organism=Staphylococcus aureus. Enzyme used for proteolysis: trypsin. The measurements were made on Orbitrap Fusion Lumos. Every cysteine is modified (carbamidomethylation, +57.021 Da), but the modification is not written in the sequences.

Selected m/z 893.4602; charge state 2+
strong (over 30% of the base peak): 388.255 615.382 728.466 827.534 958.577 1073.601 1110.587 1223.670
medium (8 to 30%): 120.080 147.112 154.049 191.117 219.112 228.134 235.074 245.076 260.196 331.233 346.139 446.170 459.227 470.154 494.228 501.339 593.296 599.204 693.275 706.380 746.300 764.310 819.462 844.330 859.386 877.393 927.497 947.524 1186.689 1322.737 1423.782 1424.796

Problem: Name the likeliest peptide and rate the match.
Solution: SM(ox)QTVLYQILVDMTK
Assignment confidence: 0.99
Competing matches: none close

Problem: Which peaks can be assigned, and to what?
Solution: 147.112 y_1 | 235.074 b_2 | 446.170 b_4-18 | 459.227 int LVDM | 494.228 y_4 | 593.296 y_5 | 706.380 y_6 | 819.462 y_7 | 947.524 y_8 | 1110.587 y_9 | 1223.670 y_10 | 1322.737 y_11 | 1423.782 y_12 | 1424.796 y_12+i

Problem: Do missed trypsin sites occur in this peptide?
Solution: No, none.

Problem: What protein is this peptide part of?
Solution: Isoleucine--tRNA ligase (ileS, P41972), residues 740 to 754 (shared; other genes: 2).

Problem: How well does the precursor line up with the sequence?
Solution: The error is +0.3 ppm, given a calculated m/z of 893.4599.